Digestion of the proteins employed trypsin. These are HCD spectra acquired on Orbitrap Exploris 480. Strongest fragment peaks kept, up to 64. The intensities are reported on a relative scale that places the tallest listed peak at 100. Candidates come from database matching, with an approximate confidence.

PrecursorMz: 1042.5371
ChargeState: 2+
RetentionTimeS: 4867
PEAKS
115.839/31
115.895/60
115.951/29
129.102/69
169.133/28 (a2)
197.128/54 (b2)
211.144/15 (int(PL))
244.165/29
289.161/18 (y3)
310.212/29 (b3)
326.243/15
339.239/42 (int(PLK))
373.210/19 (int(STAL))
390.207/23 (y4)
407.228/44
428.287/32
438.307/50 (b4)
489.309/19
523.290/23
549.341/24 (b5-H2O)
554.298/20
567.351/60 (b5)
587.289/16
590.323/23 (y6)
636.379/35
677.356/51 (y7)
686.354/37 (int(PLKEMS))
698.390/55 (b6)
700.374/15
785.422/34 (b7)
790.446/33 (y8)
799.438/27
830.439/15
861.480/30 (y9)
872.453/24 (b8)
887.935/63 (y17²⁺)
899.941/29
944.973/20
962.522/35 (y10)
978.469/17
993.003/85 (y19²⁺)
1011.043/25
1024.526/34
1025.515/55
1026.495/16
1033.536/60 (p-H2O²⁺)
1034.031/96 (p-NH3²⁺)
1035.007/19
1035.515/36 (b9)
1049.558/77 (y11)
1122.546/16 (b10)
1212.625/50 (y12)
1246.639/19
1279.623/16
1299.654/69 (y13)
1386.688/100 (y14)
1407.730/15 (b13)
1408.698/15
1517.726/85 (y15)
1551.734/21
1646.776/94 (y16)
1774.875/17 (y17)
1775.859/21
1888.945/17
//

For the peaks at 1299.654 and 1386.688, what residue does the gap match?
Between the peaks lies a gap of 87.034, matching serine (S), for which the residue mass is 87.032.

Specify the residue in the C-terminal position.
R (arginine).

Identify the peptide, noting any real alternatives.
  VPLKEMSSYSTALSSLTGGR (99%)

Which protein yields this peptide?
Elongation factor G (BT_2167, Q8A5S1, Bacteroides thetaiotaomicron), residues 667 to 686 (other genes whose proteins hold it: 7).